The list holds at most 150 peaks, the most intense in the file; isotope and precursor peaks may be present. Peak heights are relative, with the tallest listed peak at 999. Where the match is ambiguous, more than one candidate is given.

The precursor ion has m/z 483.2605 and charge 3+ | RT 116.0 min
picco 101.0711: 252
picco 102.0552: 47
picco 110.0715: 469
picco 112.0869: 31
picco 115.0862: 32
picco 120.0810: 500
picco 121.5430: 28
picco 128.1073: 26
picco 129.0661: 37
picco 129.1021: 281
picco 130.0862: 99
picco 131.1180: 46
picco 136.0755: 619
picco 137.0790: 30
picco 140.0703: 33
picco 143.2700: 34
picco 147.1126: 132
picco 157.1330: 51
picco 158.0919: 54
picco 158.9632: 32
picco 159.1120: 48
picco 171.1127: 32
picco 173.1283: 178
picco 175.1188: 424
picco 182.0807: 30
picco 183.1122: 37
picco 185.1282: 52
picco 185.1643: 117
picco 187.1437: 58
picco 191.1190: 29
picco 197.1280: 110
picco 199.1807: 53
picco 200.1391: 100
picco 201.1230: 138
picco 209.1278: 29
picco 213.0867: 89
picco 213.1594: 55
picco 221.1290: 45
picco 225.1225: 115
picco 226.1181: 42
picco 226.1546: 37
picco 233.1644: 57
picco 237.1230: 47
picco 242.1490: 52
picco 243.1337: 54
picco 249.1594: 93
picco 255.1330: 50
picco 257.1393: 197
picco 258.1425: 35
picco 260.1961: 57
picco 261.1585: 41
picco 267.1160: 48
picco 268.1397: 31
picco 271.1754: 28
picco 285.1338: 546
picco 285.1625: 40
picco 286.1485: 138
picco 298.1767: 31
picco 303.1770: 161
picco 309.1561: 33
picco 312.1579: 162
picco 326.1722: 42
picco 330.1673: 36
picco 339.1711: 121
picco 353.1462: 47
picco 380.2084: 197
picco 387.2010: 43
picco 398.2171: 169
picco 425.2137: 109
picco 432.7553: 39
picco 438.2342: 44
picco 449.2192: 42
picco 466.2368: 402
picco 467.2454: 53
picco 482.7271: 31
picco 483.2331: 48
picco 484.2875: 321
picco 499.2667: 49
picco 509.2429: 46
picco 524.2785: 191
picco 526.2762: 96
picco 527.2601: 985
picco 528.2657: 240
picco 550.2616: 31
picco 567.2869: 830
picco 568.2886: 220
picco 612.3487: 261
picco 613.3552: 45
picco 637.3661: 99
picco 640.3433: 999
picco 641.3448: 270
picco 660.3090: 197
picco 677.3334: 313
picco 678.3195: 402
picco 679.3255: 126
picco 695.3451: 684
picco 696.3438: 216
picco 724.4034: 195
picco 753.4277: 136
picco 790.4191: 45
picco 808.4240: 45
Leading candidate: HFLEILQTYQR
Probability correct: 99%
Modified residues: none; Theoretical neutral mass: 1446.7619 Da; Precursor error: -1.6 ppm; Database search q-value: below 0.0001; Protein match: Transcriptional regulatory protein SIN3 (SIN3, P22579); Residues: 431-441; Organism: Saccharomyces cerevisiae; Neutral mass: 1446.760 Da; Order not shown by the fragments: H1-F2
Marked peaks: Imm-Q (101.0711), Imm-E (102.0552), Imm-H (110.0715), Imm-R-NH3 (112.0869), Imm-F (120.0810), Imm-Y (136.0755), Imm-Y iso1 (137.0790), y1-NH3+ (158.0919), y1+ (175.1188), internal-LE-H2O (225.1225), internal-FL-CO (233.1644), internal-LQ (242.1490), internal-LE (243.1337), a2+ (257.1393), a2+ iso1 (258.1425), internal-FL (261.1585), b2+ (285.1338), y2-NH3+ (286.1485), y2+ (303.1770), y5-H2O++ (339.1711), b3-H2O+ (380.2084), b3+ (398.2171), y3+ (466.2368), a4+ (499.2667), b4+ (527.2601), b4+ iso1 (528.2657), y4-NH3+ (550.2616), y4+ (567.2869), y4+ iso1 (568.2886), a5+ (612.3487), a5+ iso1 (613.3552), b5+ (640.3433), b5+ iso1 (641.3448), y5-H2O+ (677.3334), y5-NH3+ (678.3195), y5-NH3+ iso1 (679.3255), y5+ (695.3451), y5+ iso1 (696.3438), b6+ (753.4277), y6-H2O+ (790.4191), y6+ (808.4240)

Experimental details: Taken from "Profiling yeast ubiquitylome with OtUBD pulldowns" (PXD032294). Source species: Saccharomyces cerevisiae. The protease here was trypsin. The peptides were measured on Q Exactive.